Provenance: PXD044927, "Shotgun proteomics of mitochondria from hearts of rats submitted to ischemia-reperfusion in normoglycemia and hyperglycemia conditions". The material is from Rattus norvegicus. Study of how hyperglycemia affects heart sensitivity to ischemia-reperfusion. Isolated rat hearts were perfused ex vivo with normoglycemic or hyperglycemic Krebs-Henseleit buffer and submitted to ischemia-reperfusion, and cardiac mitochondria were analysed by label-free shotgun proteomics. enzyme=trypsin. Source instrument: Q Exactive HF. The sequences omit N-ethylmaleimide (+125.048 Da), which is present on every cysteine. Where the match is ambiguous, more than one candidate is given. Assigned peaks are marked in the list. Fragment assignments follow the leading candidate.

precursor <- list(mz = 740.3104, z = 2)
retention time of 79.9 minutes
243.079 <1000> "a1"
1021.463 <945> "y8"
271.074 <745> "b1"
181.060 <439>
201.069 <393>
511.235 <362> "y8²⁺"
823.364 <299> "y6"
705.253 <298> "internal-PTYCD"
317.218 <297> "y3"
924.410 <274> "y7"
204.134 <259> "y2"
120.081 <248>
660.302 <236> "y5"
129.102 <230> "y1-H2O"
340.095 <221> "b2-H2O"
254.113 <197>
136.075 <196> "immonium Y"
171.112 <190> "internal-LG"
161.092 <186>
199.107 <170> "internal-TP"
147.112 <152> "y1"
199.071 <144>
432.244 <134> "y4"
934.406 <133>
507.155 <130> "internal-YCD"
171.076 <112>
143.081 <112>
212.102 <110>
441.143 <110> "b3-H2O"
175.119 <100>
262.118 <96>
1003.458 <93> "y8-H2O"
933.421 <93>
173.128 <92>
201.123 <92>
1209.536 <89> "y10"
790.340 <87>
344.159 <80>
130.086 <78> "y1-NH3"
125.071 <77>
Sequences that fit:
1. (+42.01)-CSTPTYCDLGK - 0.99
Molecular formula: C63H94N14O23S2 | Theoretical neutral mass: 1478.6058 Da | Error: +0.3 ppm | Explained intensity: 70% | Bond coverage: 9 of 10 | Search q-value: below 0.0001 | Species: Rattus norvegicus | Neutral mass: 1478.606 Da | Order not fixed by the main ion series: S2-T3